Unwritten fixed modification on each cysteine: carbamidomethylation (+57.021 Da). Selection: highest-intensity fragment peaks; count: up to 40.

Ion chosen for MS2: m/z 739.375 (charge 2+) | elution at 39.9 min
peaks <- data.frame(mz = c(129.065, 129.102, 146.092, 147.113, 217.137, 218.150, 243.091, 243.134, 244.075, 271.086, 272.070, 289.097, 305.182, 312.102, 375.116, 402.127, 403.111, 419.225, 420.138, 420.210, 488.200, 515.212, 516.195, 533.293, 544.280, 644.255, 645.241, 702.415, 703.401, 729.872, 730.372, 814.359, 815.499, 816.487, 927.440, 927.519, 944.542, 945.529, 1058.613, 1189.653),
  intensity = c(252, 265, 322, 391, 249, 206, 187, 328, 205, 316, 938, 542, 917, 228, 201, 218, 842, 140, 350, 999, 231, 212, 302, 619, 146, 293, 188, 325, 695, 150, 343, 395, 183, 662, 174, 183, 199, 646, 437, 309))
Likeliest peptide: QCMIELGILN[+0.9840]SAK, 98%
Molecular formula: C62H108N16O21S2
Theoretical neutral mass: 1476.7316 Da
Matched intensity: 80%
Cleavages seen: 10 of 12
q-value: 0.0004
Protein match: Cystathionine gamma-synthase (Fjoh_2131, A5FI08)
Protein positions: 392-404
Residues the ladder does not order: Q1-C2, G7-I8
Matched peaks: y1-H2O 129.102, y1 147.113, y2 218.150, internal IE 243.134, b2-H2O 271.086, b2-NH3 272.070, b2 289.097, y3 305.182, b3-H2O 402.127, b3-NH3 403.111, b3 420.138, y4 420.210, b4-H2O 515.212, b4-NH3 516.195, y5 533.293, b5-H2O 644.255, b5-NH3 645.241, y7 703.401, prec-H2O++ 730.372, b7-H2O 814.359, y8 816.487, b8-H2O 927.440, y9-H2O 927.519, y9 945.529, y10 1058.613, y11 1189.653

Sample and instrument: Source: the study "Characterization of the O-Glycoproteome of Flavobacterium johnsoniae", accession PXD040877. Derived from Flavobacterium johnsoniae UW101. Recorded for this sample: strain: UW101; extract: SDS-PAGE gel bands, trypsin digest. The enzyme used for digestion was trypsin. The mass spectrometer was Orbitrap Fusion Lumos.